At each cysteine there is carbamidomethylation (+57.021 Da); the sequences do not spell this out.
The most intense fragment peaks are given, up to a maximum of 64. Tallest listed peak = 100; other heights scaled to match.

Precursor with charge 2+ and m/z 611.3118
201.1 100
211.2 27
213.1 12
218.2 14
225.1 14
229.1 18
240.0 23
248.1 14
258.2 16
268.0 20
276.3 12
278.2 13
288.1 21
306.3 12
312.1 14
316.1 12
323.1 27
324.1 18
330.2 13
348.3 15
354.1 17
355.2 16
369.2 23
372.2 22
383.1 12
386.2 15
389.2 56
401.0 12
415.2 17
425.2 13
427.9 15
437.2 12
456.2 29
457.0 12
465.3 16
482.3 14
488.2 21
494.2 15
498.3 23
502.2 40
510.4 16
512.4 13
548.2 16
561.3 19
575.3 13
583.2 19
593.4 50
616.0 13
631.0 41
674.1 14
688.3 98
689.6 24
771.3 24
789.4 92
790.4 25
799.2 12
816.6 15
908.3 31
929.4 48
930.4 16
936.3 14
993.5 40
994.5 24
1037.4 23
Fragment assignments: y2 at 288.1; y3 at 389.2; y4 at 502.2; y5^2+ at 316.1; y6 at 688.3; y7 at 789.4; y8 at 936.3; y9 at 993.5; b2 at 229.1; y3-17 at 372.2; b3-18 at 268.0; b4-18 at 415.2; a2 at 201.1; a3 at 258.2; y7 iso1 at 790.4; y9 iso1 at 994.5
Candidates, best first:
- EVGM(ox)TGEITLR (confidence 99%)
Modifications: oxidation on M4; Chemical formula: C50H88N14O19S; Mass error: +1.6 ppm; Bonds covered: 8 of 10; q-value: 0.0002; From protein: Lon protease 1 (lon1, P37945); Location: 698-708; Species: Bacillus subtilis; Order taken from the database: E1-V2, L10-R11

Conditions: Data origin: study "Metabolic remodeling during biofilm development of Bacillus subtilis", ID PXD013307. The sample comes from Bacillus subtilis subsp. subtilis NCIB 3610 = ATCC 6051 = DSM 10. Sample details: strain: NCIB 3610; material: pellicle biofilm cells; time: 28 h. Protease used: trypsin. Note that fragmentation was by HCD. Fragments were measured at unit resolution, so match them within 0.5 m/z.